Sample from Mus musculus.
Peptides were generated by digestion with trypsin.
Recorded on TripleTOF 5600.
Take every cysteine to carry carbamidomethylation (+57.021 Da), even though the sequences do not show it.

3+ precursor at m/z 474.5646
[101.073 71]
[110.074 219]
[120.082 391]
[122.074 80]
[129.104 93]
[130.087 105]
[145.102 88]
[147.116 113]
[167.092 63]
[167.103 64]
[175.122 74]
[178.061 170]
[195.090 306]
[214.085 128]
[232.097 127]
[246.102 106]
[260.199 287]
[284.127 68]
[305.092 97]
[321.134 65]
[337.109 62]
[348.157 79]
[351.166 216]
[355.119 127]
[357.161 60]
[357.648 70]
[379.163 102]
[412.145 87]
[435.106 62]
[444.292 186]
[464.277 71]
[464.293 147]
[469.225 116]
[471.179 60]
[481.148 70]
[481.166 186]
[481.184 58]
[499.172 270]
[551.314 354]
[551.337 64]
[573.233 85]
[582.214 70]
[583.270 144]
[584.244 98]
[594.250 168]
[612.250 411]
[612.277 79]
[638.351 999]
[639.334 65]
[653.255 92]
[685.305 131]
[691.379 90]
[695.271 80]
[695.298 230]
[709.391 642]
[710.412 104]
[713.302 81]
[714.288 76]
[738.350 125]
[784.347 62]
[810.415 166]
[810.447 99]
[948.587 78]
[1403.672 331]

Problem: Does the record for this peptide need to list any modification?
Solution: No.

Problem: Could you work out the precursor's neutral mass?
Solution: Mass (neutral) 1420.672 Da, computed as (m/z − 1.00728) × 3.

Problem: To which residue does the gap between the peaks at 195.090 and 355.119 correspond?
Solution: Delta = 160.029; match: cysteine (C) with carbamidomethylation (residue mass 160.031).

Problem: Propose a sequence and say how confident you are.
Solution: GHCGSLTASSGFLK
Estimated confidence: 0.99

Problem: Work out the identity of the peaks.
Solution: 110.07 -> imm. H, 120.08 -> imm. F, 129.10 -> y1-18, 130.09 -> y1-17, 147.12 -> y1, 167.09 -> a2, 178.06 -> b3(2+), 195.09 -> b2, 260.20 -> y2, 305.09 -> internal CGS, 337.11 -> b3-18, 348.16 -> b7-18(2+), 355.12 -> b3, 357.16 -> b7(2+), 379.16 -> internal SSGF, 412.15 -> b4, 464.29 -> y4, 471.18 -> a5, 481.17 -> b5-18, 499.17 -> b5, 551.31 -> y5, 594.25 -> b6-18, 612.25 -> b6, 638.35 -> y6, 691.38 -> y7-18, 695.30 -> b7-18, 709.39 -> y7, 713.30 -> b7, 784.35 -> b8, 810.45 -> y8

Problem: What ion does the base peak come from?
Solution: At m/z 638.351 the ion is y6, which denotes the last 6 residues (SSGFLK), charge 1+.

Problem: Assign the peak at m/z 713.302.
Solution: m/z 713.302 is b7: the first 7 residues (GHCGSLT), charge 1+.

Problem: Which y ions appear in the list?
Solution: y1, y2, y4, y5, y6, y7 and y8.